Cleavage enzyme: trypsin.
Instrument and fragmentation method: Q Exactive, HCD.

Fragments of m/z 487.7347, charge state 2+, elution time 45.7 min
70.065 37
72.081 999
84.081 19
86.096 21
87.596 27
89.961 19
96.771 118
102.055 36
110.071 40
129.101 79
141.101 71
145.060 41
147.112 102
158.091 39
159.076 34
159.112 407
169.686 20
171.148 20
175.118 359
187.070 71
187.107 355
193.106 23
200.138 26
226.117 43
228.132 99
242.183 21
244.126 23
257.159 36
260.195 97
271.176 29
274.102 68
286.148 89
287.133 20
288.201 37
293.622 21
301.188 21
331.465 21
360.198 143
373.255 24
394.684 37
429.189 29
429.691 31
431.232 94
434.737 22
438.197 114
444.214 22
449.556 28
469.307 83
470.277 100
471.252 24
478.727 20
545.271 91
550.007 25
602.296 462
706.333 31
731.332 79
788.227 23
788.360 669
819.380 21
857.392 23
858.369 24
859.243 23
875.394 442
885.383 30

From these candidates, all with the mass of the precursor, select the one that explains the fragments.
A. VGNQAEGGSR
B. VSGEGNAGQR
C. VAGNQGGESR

The answer is VSGEGNAGQR, option B. Looking at matched b and y ions, we get 3 for A, 12 for B and 4 for C.

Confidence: 99%
Annotation:
m/z 175.12: y1+
m/z 360.20: y3+
m/z 431.23: y4+
m/z 545.27: y5+
m/z 602.30: y6+
m/z 731.33: y7+
m/z 788.36: y8+
m/z 394.68: y8++
m/z 875.39: y9+
m/z 438.20: y9++
m/z 187.11: b2+
m/z 244.13: b3+
m/z 158.09: y1-NH3+
m/z 286.15: y2-NH3+
m/z 857.39: y9-H2O+
m/z 858.37: y9-NH3+
m/z 429.19: y9-H2O++
m/z 429.69: y9-NH3++
m/z 226.12: b3-H2O+
m/z 159.11: a2+
m/z 478.73: parent-H2O++
m/z 145.06: internal SG
m/z 159.08: internal GE-CO
m/z 187.07: internal GE
m/z 274.10: internal SGE
m/z 72.08: V immonium
m/z 102.06: E immonium